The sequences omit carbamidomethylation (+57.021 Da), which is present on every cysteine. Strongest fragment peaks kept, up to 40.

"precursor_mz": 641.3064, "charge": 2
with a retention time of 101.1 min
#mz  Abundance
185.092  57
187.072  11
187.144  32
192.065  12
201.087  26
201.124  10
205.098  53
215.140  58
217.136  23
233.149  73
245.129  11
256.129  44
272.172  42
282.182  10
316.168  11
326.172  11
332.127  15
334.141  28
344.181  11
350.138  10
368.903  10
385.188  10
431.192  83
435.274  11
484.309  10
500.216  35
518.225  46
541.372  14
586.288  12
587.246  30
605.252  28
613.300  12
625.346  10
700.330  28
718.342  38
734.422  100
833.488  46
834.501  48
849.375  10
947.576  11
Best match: SPAFDSIMAETL, 99%
Precursor error: +1.9 ppm | Matched intensity: 57% | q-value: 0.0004 | Neutral mass: 1280.598 Da | Specificity: one end was not made by the enzyme | Residues whose order the peaks leave open: S1-P2, F4-D5, A9-E10, T11-L12
What each peak is:
- 185.09: b2
- 201.09: AE internal
- 201.12: SI internal
- 215.14: y2-H2O
- 233.15: y2
- 256.13: b3
- 316.17: PAF internal
- 332.13: MAE internal
- 334.14: AFD internal
- 344.18: y3-H2O
- 350.14: FDS internal
- 385.19: b4-H2O
- 431.19: PAFD internal
- 500.22: b5-H2O
- 518.23: b5
- 587.25: b6-H2O
- 605.25: b6
- 700.33: b7-H2O
- 718.34: b7
- 849.38: b8

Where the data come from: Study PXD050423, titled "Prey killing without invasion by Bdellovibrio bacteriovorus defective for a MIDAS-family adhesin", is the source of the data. Experimental condition: organism: Escherichia coli prey with Bdellovibrio bacteriovorus predator; strain: B. bacteriovorus HD100 Δbd0875 on E. coli S17-1; material: empty bdelloplasts enriched by Percoll gradient; genotype: predator deletion of bd0875 (MIDAS adhesin). The proteins had been digested by trypsin. The fragmentation method was HCD, and the measurements were made on Q Exactive.